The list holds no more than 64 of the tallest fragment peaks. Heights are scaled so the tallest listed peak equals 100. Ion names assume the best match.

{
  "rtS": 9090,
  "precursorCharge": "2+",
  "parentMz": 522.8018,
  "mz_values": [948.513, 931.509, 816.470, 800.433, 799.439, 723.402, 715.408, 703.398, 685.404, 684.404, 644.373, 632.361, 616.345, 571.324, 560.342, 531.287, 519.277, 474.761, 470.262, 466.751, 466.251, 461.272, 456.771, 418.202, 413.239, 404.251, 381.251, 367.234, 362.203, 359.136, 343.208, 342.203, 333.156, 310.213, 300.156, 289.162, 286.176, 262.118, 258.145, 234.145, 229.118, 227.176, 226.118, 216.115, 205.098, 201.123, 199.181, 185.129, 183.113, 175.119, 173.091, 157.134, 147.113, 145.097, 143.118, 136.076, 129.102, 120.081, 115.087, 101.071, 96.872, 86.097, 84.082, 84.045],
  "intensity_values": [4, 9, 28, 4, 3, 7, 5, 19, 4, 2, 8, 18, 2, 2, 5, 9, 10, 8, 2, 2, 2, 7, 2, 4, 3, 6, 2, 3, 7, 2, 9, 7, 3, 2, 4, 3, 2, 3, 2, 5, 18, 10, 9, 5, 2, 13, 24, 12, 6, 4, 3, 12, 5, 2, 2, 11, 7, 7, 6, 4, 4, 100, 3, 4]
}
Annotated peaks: y(1) +K at 147.113, y(2) +S at 234.145, y(4) +GL at 404.251, y(5) +D at 519.277, y(6) +I at 632.361, y(7) +A at 703.398, y(9) +DL at 931.509, b(2) +LD at 229.118, b(3) +L at 342.203, b(4) +A at 413.239, y(1)-H2O at 129.102, a(2) at 201.123, int GLS at 258.145, int DLA at 300.156, immonium K-NH3 at 84.082, immonium L/I at 86.097
Interpretation: LDLAIDGLSK
Estimated confidence: high, 99%
PTMs: none | Chemical formula: C46H81N11O16 | Calculated monoisotopic mass: 1043.5863 Da | Cleavages seen: 8 of 9 | Residues whose order the peaks leave open: G7-L8
Likely co-fragmented peptide: LAVGFGAPQYVVSQK [z=3] - b(2) at 185.129, y(3) at 362.203, y(4) at 461.272, y(5) at 560.342, b(7) at 616.345, y(6) at 723.402, y(8) at 948.513

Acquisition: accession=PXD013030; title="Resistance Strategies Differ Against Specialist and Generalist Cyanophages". Sample conditions: organism: Synechococcus; treatment: cyanophage infection. The enzyme used for digestion was trypsin. Fragment spectra were generated by HCD and measured on Q Exactive.